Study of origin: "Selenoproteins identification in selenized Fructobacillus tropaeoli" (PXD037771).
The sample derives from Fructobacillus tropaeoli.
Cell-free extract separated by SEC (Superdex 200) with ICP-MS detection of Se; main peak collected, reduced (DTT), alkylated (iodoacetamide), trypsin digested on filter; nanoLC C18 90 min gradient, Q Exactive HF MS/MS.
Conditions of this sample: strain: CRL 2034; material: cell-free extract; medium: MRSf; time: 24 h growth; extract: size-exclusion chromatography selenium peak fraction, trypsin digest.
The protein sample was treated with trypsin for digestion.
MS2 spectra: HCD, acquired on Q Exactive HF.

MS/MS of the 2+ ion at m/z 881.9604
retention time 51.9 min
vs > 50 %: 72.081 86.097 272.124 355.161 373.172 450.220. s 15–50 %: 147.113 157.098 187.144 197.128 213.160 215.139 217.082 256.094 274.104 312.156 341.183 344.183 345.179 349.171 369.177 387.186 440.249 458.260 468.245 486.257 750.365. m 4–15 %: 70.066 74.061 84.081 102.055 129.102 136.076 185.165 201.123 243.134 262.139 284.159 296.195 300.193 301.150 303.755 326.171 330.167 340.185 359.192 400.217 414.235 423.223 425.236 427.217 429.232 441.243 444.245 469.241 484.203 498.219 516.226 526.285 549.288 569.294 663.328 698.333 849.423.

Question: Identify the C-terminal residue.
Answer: Lysine, i.e. K.

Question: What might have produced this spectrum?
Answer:
1. VGDTIETVVVSNVTSDK (0.99)

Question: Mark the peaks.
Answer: 147.113 y(1), 262.139 y(2), 349.171 y(3), 450.220 y(4), 549.288 y(5), 663.328 y(6), 750.365 y(7), 849.423 y(8), 157.098 b(2), 272.124 b(3), 373.172 b(4), 486.257 b(5), 355.161 b(4)-H2O, 468.245 b(5)-H2O, 698.333 b(7)-H2O, 129.102 a(2), 345.179 a(4), 458.260 a(5), 187.144 int(TI-CO), 197.128 int(TI-H2O), 201.123 int(TV), 215.139 int(TI), 217.082 int(DT), 243.134 int(IE), 256.094 int(GDT-H2O), 274.104 int(GDT), 300.193 int(TVV), 301.150 int(VSN), 312.156 int(DTI-H2O), 326.171 int(TIE-H2O), 330.167 int(DTI), 344.183 int(TIE), 387.186 int(GDTI), 400.217 int(VVSN), 429.232 int(ETVV), 72.081 immonium V, 74.061 immonium T, 84.081 immonium K-NH3, 86.097 immonium L/I, 102.055 immonium E

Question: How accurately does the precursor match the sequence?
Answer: The mass error is +3.8 ppm, as the calculated m/z is 881.9571.

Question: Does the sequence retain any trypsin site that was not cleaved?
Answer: No.

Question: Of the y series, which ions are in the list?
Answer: y1, y2, y3, y4, y5, y6, y7 and y8.

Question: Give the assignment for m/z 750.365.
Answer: At m/z 750.365: y(7), corresponding to the last 7 residues (SNVTSDK), charge 1+.